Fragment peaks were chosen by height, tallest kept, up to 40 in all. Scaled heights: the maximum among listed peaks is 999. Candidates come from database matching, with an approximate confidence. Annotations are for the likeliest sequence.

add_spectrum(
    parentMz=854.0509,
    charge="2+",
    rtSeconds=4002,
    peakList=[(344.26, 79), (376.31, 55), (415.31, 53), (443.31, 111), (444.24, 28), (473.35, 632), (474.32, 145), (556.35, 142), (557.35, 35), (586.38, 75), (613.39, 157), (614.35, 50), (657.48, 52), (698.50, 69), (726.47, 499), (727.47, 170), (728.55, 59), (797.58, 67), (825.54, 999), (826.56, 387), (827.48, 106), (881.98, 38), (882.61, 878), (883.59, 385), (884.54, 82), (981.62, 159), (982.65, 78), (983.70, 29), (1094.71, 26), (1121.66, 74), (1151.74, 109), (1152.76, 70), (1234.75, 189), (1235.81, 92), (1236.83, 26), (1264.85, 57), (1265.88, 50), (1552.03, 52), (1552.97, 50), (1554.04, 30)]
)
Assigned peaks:
376.31  y1
473.35  y2
586.38  y3
657.48  y4
882.61  y6
981.62  y7
1094.71  y8
1151.74  y9
1264.85  y10
344.26  b1
443.31  b2
556.35  b3
613.39  b4
726.47  b5
825.54  b6
1121.66  b9
1234.75  b10
415.31  a2
698.50  a5
797.58  a6
444.24  b2+i
474.32  y2+i
557.35  b3+i
614.35  b4+i
727.47  b5+i
826.56  b6+i
883.59  y6+i
982.65  y7+i
1152.76  y9+i
1235.81  b10+i
1265.88  y10+i
Assignment: [TMT6plex]-NVLGLVPQALPK[TMT6plex]
Confidence: 0.99
Modified residues: a TMT 6/10/11-plex tag on the N-terminus and a TMT 6/10/11-plex tag on K12; Molecular formula: C74[13C]8H141N17[15N]2O19; Calculated monoisotopic mass: 1706.0860 Da; Precursor error: +0.7 ppm; Share of listed intensity explained: 93%; Bond coverage: 10 of 11; From protein: Zinc finger protein 687 (ZNF687, Q8N1G0); Position in protein: 440-451; Taxon: Homo sapiens; Measured neutral mass: 1706.087 Da

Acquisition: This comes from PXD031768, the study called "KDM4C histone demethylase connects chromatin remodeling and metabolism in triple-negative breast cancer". Organism: Homo sapiens. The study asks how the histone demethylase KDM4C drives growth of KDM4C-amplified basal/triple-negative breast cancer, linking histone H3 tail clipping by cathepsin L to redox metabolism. The sample: extract: KDM4C chromatin immunoprecipitation (RIME). Protein cleavage by trypsin. Instrument: LTQ Orbitrap Velos, CID. MS2 resolution: low (0.5 m/z tolerance).